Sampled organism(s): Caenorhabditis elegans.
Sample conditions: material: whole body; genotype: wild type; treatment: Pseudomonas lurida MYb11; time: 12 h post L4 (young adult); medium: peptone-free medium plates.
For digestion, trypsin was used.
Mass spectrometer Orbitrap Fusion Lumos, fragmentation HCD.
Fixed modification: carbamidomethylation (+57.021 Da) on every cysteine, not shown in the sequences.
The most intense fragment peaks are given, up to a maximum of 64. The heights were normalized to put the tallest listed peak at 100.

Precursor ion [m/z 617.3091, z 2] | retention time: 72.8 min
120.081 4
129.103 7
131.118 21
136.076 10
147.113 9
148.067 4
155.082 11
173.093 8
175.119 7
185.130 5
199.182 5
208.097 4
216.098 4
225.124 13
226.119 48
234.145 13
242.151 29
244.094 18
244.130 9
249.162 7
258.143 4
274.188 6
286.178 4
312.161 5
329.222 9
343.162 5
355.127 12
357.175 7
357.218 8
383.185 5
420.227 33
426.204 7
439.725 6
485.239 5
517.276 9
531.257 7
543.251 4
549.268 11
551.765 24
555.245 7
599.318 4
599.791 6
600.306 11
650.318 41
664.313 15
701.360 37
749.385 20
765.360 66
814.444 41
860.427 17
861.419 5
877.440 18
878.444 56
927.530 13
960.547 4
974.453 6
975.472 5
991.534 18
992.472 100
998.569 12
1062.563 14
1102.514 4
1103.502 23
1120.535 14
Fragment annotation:
y1 +K	147.113
y2 +S	234.145
y3 +W	420.227
y4 +E	549.268
y5 +T	650.318
y6 +V	749.385
y7 +Q	877.440
y8 +D	992.472
y9 +Q	1120.535
b2 +IQ	242.151
b3 +D	357.175
b4 +Q	485.239
y1-H2O	129.103
y4-H2O	531.257
y7-NH3	860.427
y8-H2O	974.453
y9-H2O	1102.514
y9-NH3	1103.502
y9-H2O++	551.765
b2-NH3	225.124
int QD-CO	216.098
int QD	244.094
int DQV	343.162
Putative IDs:
  IQDQVTEWSK (confidence 0.99)
Formula: C54H84N14O19
Theoretical neutral mass: 1232.6037 Da
Precursor error: -0.1 ppm
Explained intensity: 44%
Backbone bonds with an ion: 9 of 9
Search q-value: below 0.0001
Source protein: Delta(24)-sterol reductase (CELE_Y7A5A.1, Q9XVZ2)
Residues: 60-69
Taxon: Caenorhabditis elegans
Precursor neutral mass: 1232.604 Da
Residues the ladder does not order: none
Looks chimeric with: ATALLTM(ox)NEVR [z=2] - b2 173.093, y1 175.119, b3 244.130, y2 274.188, y4 517.276, y5 664.313, y6 765.360, y7 878.444, y9 1062.563